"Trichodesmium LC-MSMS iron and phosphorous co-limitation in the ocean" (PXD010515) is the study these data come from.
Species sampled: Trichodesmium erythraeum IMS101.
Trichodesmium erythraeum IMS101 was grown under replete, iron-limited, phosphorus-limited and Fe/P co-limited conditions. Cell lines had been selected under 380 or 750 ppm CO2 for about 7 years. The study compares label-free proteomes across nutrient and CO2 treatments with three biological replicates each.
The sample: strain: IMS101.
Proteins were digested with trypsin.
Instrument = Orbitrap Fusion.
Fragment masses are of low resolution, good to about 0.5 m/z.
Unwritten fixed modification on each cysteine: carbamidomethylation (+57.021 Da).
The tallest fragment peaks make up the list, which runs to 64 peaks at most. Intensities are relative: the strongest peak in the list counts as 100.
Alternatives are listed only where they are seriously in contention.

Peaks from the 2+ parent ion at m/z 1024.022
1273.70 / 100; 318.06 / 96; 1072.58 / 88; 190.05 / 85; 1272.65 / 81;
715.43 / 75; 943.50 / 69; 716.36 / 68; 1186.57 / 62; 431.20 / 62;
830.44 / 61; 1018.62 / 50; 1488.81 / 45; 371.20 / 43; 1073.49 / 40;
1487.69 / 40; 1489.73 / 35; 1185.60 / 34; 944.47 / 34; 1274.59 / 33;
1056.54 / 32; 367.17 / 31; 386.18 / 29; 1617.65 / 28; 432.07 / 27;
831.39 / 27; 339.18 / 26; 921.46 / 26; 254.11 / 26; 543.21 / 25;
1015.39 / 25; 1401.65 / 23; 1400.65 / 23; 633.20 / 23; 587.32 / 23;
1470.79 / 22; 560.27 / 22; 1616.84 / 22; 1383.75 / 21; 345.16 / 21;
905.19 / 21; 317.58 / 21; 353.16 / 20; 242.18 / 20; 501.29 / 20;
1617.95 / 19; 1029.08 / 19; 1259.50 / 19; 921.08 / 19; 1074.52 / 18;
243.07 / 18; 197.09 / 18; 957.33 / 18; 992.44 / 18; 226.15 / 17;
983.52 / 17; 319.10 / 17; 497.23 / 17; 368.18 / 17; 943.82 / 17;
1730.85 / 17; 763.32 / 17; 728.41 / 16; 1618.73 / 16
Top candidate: [+42.0106]-M[+15.9949]QLESQSLELDTLRPTK
How sure: 99%
PTMs: acetylation on the N-terminus and oxidation on M1 | Molecular formula: C86H147N23O32S | Calculated monoisotopic mass: 2046.0303 Da | Explained intensity: 48% | Protein: Cyanophycinase (Tery_1964, Q113V8) | Residues: 1-17 | Precursor neutral mass: 2046.029 Da | Order not fixed by the main ion series: T12-L13, P15-K17
Matched peaks:
  190.05 b1+
  318.06 b2+
  345.16 y3+
  431.20 b3+
  501.29 y4+
  543.21 b4-NH3+
  560.27 b4+
  715.43 y6+
  830.44 y7+
  831.39 y7+ M+1
  943.50 y8+
  957.33 b8-H2O+
  1072.58 y9+
  1073.49 y9+ M+1
  1185.60 y10+
  1272.65 y11+
  1383.75 y12-NH3+
  1400.65 y12+
  1401.65 y12+ M+1
  1470.79 y13-NH3+
  1487.69 y13+
  1488.81 y13+ M+1
  1616.84 y14+